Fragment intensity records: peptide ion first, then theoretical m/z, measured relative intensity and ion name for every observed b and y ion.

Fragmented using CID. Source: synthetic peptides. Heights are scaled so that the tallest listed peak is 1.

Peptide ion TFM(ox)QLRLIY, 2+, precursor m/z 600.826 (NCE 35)
182.081	0.025 = y1
249.123	0.014 = b2
295.165	0.034 = y2
339.221	0.001 = y5(2+)
396.159	0.008 = b3
397.205	0.030 = b6(2+)
403.250	0.005 = y6(2+)
408.249	0.018 = y3
453.747	0.425 = b7(2+)
476.768	0.058 = y7(2+)
510.289	1.000 = b8(2+)
524.217	0.011 = b4
550.302	0.013 = y8(2+)
564.350	0.069 = y4
637.301	0.030 = b5
677.434	0.015 = y5
793.403	0.083 = b6
805.493	0.034 = y6
906.487	0.233 = b7
952.528	0.054 = y7
1019.571	0.118 = b8
1099.597	0.001 = y8

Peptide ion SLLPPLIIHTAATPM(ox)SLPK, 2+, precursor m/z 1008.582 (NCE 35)
411.260	0.004 = b4
444.282	0.004 = y4
466.250	0.004 = y9(2+)
508.313	0.005 = b5
543.340	0.013 = b10(2+)
585.303	0.003 = y11(2+)
591.317	0.007 = y5
621.397	0.059 = b6
688.370	0.156 = y6
713.427	0.010 = b14(2+)
734.481	0.204 = b7
754.929	0.013 = y14(2+)
789.417	0.049 = y7
830.461	0.047 = b16(2+)
847.565	0.138 = b8
860.455	0.096 = y8
887.003	0.054 = b17(2+)
908.524	0.254 = y17(2+)
931.492	0.085 = y9
935.529	0.072 = b18(2+)
984.624	0.101 = b9
1032.539	0.082 = y10
1085.672	0.080 = b10
1156.709	0.084 = b11
1169.598	0.276 = y11
1227.746	0.081 = b12
1282.682	0.383 = y12
1328.794	1.000 = b13
1395.766	0.074 = y13
1425.846	0.006 = b14
1508.850	0.007 = y14
1572.882	0.003 = b15
1605.903	0.050 = y15
1659.914	0.004 = b16
1702.956	0.077 = y16

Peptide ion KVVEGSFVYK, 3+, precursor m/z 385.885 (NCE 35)
147.113	0.436 = y1
164.123	0.003 = b3(2+)
205.126	0.098 = y3(2+)
228.171	0.149 = b2
228.644	0.149 = b4(2+)
257.155	0.125 = b5(2+)
278.660	0.551 = y4(2+)
300.671	0.466 = b6(2+)
310.176	0.334 = y2
322.176	0.224 = y5(2+)
327.239	0.147 = b3
350.687	0.301 = y6(2+)
374.205	1.000 = b7(2+)
409.245	0.687 = y3
415.208	0.131 = y7(2+)
423.740	0.229 = b8(2+)
456.282	0.198 = b4
464.742	0.281 = y8(2+)
505.271	0.264 = b9(2+)
513.303	0.316 = b5
514.277	0.713 = y9(2+)
556.313	0.397 = y4
600.335	0.319 = b6
643.345	0.082 = y5
700.366	0.075 = y6
747.404	0.087 = b7
829.409	0.025 = y7
846.472	0.016 = b8

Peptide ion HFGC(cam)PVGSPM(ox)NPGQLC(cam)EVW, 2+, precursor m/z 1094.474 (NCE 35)
342.156	0.003 = b3
433.208	0.016 = y3
470.211	0.002 = b9(2+)
502.187	0.168 = b4
593.239	0.092 = y4
599.240	0.007 = b5
600.750	0.006 = b11(2+)
677.787	0.003 = b13(2+)
698.308	0.448 = b6
706.323	0.080 = y5
741.816	0.022 = b14(2+)
755.329	0.128 = b7
798.358	0.116 = b15(2+)
834.381	0.040 = y6
842.361	0.616 = b8
891.403	0.019 = y7
939.414	0.021 = b9
988.456	0.924 = y8
1086.450	0.079 = b10
1102.499	0.027 = y9
1200.492	1.000 = b11
1249.534	0.014 = y10
1297.545	0.033 = b12
1346.587	0.613 = y11
1354.567	0.071 = b13
1433.619	0.105 = y12
1482.625	0.321 = b14
1490.640	0.459 = y13
1589.709	0.007 = y14
1595.709	0.329 = b15
1686.761	0.155 = y15
1755.740	0.053 = b16
1846.792	0.014 = y16
1884.783	0.027 = b17
1903.814	0.010 = y17
1983.851	0.001 = b18

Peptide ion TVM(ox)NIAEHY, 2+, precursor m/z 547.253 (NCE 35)
182.081	1.000 = y1
201.123	0.152 = b2
319.140	0.065 = y2
348.159	0.042 = b3
447.195	0.536 = y7(2+)
448.183	0.219 = y3
456.716	0.252 = b8(2+)
462.202	0.027 = b4
519.220	0.463 = y4
575.286	0.159 = b5
632.304	0.044 = y5
646.323	0.039 = b6
746.347	0.162 = y6
775.365	0.042 = b7
893.382	0.716 = y7
912.424	0.026 = b8
992.451	0.004 = y8

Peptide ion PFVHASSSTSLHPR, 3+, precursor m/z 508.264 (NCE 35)
175.119	0.029 = y1
205.119	0.037 = y3(2+)
241.132	0.015 = b4(2+)
245.128	0.182 = b2
261.661	0.030 = y4(2+)
272.172	0.232 = y2
305.177	0.073 = y5(2+)
320.166	0.059 = b6(2+)
344.197	0.087 = b3
355.701	0.077 = y6(2+)
363.682	0.122 = b7(2+)
399.217	0.118 = y7(2+)
407.198	0.093 = b8(2+)
409.231	0.317 = y3
442.733	0.040 = y8(2+)
457.722	0.098 = b9(2+)
481.256	0.181 = b4
486.249	0.249 = y9(2+)
521.767	0.305 = y10(2+)
522.315	0.305 = y4
552.293	0.070 = b5
557.780	0.025 = b11(2+)
590.297	0.444 = y11(2+)
609.347	0.198 = y5
626.309	0.181 = b12(2+)
639.831	1.000 = y12(2+)
710.394	0.099 = y6
713.365	0.188 = y13(2+)
726.357	0.051 = b7
797.426	0.043 = y7
813.389	0.042 = b8
884.458	0.048 = y8
914.437	0.009 = b9
971.490	0.039 = y9
1001.469	0.020 = b10
1042.528	0.037 = y10
1114.553	0.037 = b11

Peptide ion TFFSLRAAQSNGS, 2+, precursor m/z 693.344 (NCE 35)
249.123	0.108 = b2
277.114	0.021 = y3
364.146	0.123 = y4
396.192	0.055 = b3
412.227	0.039 = b7(2+)
452.236	0.029 = y9(2+)
483.224	0.072 = b4
492.205	0.197 = y5
511.775	0.075 = b9(2+)
555.291	0.172 = b10(2+)
563.242	0.173 = y6
569.286	0.518 = y11(2+)
596.308	0.126 = b5
612.312	0.497 = b11(2+)
634.279	0.437 = y7
640.823	1.000 = b12(2+)
642.820	0.162 = y12(2+)
752.409	0.335 = b6
790.380	0.109 = y8
823.446	0.220 = b7
894.483	0.669 = b8
903.464	0.052 = y9
990.496	0.086 = y10
1022.542	0.975 = b9
1109.574	0.226 = b10
1137.565	0.246 = y11
1223.617	0.018 = b11
1280.638	0.005 = b12
1284.633	0.005 = y12

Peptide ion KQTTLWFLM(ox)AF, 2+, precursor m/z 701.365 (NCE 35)
237.123	0.146 = y2
257.161	0.008 = b2
358.208	0.029 = b3
384.159	0.235 = y3
459.256	0.071 = b4
497.243	0.328 = y4
509.790	0.018 = b8(2+)
572.340	0.629 = b5
583.307	0.321 = b9(2+)
618.826	0.719 = b10(2+)
644.311	0.825 = y5
758.420	1.000 = b6
830.391	0.556 = y6
905.488	0.394 = b7
943.475	0.139 = y7
1018.572	0.444 = b8
1044.522	0.048 = y8
1145.570	0.058 = y9
1165.607	0.306 = b9
1236.645	0.036 = b10
1273.629	0.002 = y10

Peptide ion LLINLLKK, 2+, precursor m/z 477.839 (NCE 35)
147.113	0.035 = y1
227.175	0.264 = b2
251.192	0.001 = y4(2+)
275.208	0.044 = y2
308.213	0.003 = y5(2+)
340.259	0.020 = b3
364.755	0.198 = y6(2+)
388.292	0.052 = y3
404.786	0.001 = b7(2+)
421.297	0.263 = y7(2+)
454.302	0.061 = b4
501.376	0.055 = y4
567.386	0.091 = b5
615.419	0.294 = y5
680.471	0.072 = b6
728.503	1.000 = y6
808.565	0.030 = b7
841.587	0.078 = y7

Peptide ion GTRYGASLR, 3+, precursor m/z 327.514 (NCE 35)
144.605	0.008 = y2(2+)
158.092	0.013 = b3(2+)
159.076	0.082 = b2
175.119	0.106 = y1
188.121	0.252 = y3(2+)
223.640	0.131 = y4(2+)
239.624	0.020 = b4(2+)
252.150	0.040 = y5(2+)
268.135	0.126 = b5(2+)
288.203	0.263 = y2
303.653	0.339 = b6(2+)
333.682	0.048 = y6(2+)
347.169	0.118 = b7(2+)
375.235	1.000 = y3
403.711	0.112 = b8(2+)
411.733	0.744 = y7(2+)
446.272	0.206 = y4
462.257	0.040 = y8(2+)
478.241	0.067 = b4
503.294	0.070 = y5
535.262	0.087 = b5
606.299	0.102 = b6
666.357	0.011 = y6
693.331	0.002 = b7

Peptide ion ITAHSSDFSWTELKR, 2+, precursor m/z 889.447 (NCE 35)
286.176	0.003 = b3
303.214	0.036 = y2
356.667	0.003 = b7(2+)
416.298	0.149 = y3
423.235	0.152 = b4
430.201	0.005 = b8(2+)
460.253	0.003 = y7(2+)
473.717	0.004 = b9(2+)
510.267	0.151 = b5
533.788	0.011 = y8(2+)
545.341	0.082 = y4
566.757	0.002 = b10(2+)
591.301	0.010 = y9(2+)
597.299	0.047 = b6
617.280	0.007 = b11(2+)
634.817	0.010 = y10(2+)
646.388	0.210 = y5
678.333	0.095 = y11(2+)
681.802	0.005 = b12(2+)
712.326	0.428 = b7
738.344	0.420 = b13(2+)
746.863	0.957 = y12(2+)
782.381	0.676 = y13(2+)
802.391	0.015 = b14(2+)
832.468	0.463 = y6
832.905	0.463 = y14(2+)
859.394	0.219 = b8
919.500	0.417 = y7
946.427	0.082 = b9
1066.568	0.948 = y8
1132.506	0.066 = b10
1181.595	0.313 = y9
1233.553	0.051 = b11
1268.627	0.691 = y10
1355.659	1.000 = y11
1362.596	0.101 = b12
1475.680	0.082 = b13
1492.718	0.074 = y12
1563.755	0.044 = y13
1603.775	0.148 = b14
1664.803	0.006 = y14

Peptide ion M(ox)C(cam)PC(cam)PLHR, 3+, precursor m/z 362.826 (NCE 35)
156.593	0.006 = y2(2+)
175.119	0.093 = y1
213.135	0.006 = y3(2+)
261.661	0.086 = y4(2+)
308.073	0.120 = b2
312.178	0.101 = y2
341.676	1.000 = y5(2+)
390.203	0.812 = y6(2+)
405.126	0.033 = b3
425.262	0.045 = y3
456.680	0.074 = b7(2+)
470.218	0.096 = y7(2+)
522.315	0.182 = y4
565.157	0.046 = b4
662.209	0.012 = b5
682.345	0.002 = y5
775.294	0.001 = b6

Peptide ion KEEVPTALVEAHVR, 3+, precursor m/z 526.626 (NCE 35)
175.119	0.051 = y1
194.097	0.001 = b3(2+)
206.127	0.026 = y3(2+)
241.645	0.072 = y4(2+)
258.145	0.020 = b2
274.187	0.087 = y2
292.158	0.004 = b5(2+)
306.167	0.054 = y5(2+)
342.682	0.016 = b6(2+)
355.701	0.161 = y6(2+)
378.200	0.048 = b7(2+)
387.187	0.016 = b3
411.246	0.260 = y3
412.243	0.182 = y7(2+)
434.742	0.111 = b8(2+)
447.761	0.065 = y8(2+)
482.283	0.489 = y4
484.277	0.072 = b9(2+)
486.256	0.160 = b4
498.285	0.047 = y9(2+)
546.812	0.540 = y10(2+)
548.798	0.032 = b10(2+)
583.309	0.014 = b5
584.316	0.023 = b11(2+)
596.346	0.070 = y11(2+)
611.326	1.000 = y5
652.846	0.116 = b12(2+)
660.867	0.212 = y12(2+)
684.356	0.052 = b6
702.380	0.117 = b13(2+)
710.394	0.492 = y6
725.388	0.732 = y13(2+)
755.393	0.432 = b7
823.478	0.101 = y7
868.477	0.349 = b8
894.516	0.037 = y8
967.546	0.046 = b9
995.563	0.012 = y9
1092.616	0.060 = y10
1096.589	0.018 = b10
1167.626	0.022 = b11
1191.684	0.001 = y11